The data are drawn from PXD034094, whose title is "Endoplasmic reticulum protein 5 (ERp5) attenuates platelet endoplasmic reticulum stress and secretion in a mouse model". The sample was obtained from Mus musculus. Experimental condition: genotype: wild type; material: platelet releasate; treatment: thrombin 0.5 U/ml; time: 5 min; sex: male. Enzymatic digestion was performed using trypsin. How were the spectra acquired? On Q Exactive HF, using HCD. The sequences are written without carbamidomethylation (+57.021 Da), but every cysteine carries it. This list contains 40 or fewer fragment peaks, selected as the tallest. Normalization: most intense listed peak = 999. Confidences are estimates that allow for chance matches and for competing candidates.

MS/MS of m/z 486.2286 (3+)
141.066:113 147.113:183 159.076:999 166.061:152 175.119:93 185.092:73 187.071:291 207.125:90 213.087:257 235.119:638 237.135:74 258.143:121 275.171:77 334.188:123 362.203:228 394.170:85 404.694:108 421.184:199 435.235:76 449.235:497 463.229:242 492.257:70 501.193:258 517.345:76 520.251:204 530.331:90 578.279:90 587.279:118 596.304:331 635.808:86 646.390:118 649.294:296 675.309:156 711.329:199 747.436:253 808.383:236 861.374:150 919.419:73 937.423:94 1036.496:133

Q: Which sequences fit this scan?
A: {"DAPHVEPDFSSQK": 0.99}

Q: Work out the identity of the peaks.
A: 159.076 [a2], 235.119 [internal PH], 449.235 [y4], 596.304 [y5], 649.294 [b6], 187.071 [b2], 213.087 [internal PD], 463.229 [internal PHVE], 808.383 [y7], 362.203 [y3], 520.251 [b5], 711.329 [y6], 421.184 [b4], 147.113 [y1], 675.309 [internal PHVEPD], 861.374 [b8], 1036.496 [y9], 334.188 [internal PHV], 258.143 [y2-NH3], 587.279 [y10²⁺], 404.694 [y7²⁺], 937.423 [y8], 578.279 [y10-H2O²⁺], 207.125 [internal PH-CO], 635.808 [y11²⁺], 275.171 [y2], 237.135 [internal HV], 185.092 [internal PD-CO], 919.419 [y8-H2O], 492.257 [a5]

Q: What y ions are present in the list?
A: y1, y2, y3, y4, y5, y6, y7, y8, y9, y10 and y11.

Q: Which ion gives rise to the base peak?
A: mz=159.076; ion=a2; description=the first 2 residues (DA), charge 1+, minus CO

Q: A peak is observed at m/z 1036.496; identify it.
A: m/z: 1036.496 | Ion: y9 | Description: the last 9 residues (VEPDFSSQK), charge 1+

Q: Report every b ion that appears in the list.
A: b2, b4, b5, b6 and b8.